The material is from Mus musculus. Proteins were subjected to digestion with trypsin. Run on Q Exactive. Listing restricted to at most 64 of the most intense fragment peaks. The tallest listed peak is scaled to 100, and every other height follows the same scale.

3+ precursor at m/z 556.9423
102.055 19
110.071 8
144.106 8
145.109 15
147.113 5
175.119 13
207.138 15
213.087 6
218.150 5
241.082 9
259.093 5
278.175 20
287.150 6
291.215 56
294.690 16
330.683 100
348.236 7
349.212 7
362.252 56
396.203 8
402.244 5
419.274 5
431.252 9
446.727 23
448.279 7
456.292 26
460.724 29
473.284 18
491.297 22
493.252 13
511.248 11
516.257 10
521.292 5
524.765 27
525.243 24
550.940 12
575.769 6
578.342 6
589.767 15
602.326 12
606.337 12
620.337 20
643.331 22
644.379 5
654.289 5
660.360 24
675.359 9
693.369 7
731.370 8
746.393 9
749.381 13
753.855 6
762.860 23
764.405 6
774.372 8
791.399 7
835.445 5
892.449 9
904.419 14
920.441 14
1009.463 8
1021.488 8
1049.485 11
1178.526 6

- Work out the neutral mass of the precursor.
  1667.805 Da, which is the difference m/z − 1.00728 multiplied by 3.

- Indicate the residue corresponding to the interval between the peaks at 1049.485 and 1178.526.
  A gap of 129.041 fits glutamate (E), residue mass 129.043.

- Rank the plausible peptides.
  (itraq4)-FRPDMEEEEAK(itraq4)
Probability correct: 99%

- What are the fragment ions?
  102.06 (immonium E); 145.11 (whole tag); 213.09 (int(PD)); 241.08 (int(EE-H2O)); 259.09 (int(EE)); 291.22 (y1); 330.68 (b4²⁺); 362.25 (y2); 396.20 (b5²⁺); 431.25 (b2-NH3); 448.28 (b2); 460.72 (b6²⁺); 473.28 (y3-H2O); 491.30 (y3); 525.24 (b7²⁺); 550.94 (prec-H2O³⁺); 589.77 (b8²⁺); 602.33 (y4-H2O); 620.34 (y4); 643.33 (b4-NH3); 654.29 (b9²⁺); 660.36 (b4); 731.37 (y5-H2O); 749.38 (y5); 774.37 (b5-NH3); 791.40 (b5); 892.45 (a6); 920.44 (b6); 1009.46 (y7); 1021.49 (a7); 1049.49 (b7); 1178.53 (b8)

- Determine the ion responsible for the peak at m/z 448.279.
  m/z 448.279 represents b2, namely the first 2 residues (FR), charge 1+.

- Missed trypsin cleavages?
  No site was missed.